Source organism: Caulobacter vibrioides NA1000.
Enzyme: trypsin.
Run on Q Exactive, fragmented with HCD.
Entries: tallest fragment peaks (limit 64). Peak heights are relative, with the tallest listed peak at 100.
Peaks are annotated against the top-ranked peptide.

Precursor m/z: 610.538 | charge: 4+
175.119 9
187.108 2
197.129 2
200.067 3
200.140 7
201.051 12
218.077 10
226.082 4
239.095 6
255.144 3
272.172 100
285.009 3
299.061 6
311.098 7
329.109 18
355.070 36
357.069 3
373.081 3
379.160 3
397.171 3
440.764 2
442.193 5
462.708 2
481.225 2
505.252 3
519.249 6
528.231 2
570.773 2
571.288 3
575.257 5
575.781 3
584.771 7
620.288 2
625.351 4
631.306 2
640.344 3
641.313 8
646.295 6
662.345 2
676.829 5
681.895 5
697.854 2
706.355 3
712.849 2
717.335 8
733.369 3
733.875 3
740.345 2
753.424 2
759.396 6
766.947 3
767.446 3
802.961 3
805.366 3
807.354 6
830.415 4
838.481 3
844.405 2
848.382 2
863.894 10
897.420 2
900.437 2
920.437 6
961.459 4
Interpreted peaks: [(175.12, "y1 +R"), (272.17, "y2 +P"), (575.26, "y5 +GMD"), (646.30, "y6 +A"), (717.34, "y7 +A"), (830.42, "y8 +L"), (961.46, "y9 +M"), (481.23, "y9++"), (863.89, "y15++"), (201.05, "b2 +[+27.9949]-GD"), (329.11, "b3 +Q"), (442.19, "b4 +I"), (805.37, "b14++"), (897.42, "b16++ +LA"), (641.31, "b18+++ +AG"), (255.14, "y2-NH3"), (311.10, "b3-H2O")]
Suggested sequence: [+27.9949]-GDQIITGYRDHGHMLAAGMDPR
Assignment confidence: fairly confident, 85%
Mods: formylation on the N-terminus
Elemental formula: C102H159N33O33S2
Theoretical neutral mass: 2438.1219 Da
Cleavages seen: 12 of 21
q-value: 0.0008
From protein: Pyruvate dehydrogenase E1 component subunit alpha (pdhA, A0A0H3C8U6)
Location: 78-99
Organism: Caulobacter vibrioides
Neutral mass: 2438.123 Da
Residues whose order the peaks leave open: G1-D2, I5-G7, Y8-H13, M19-D20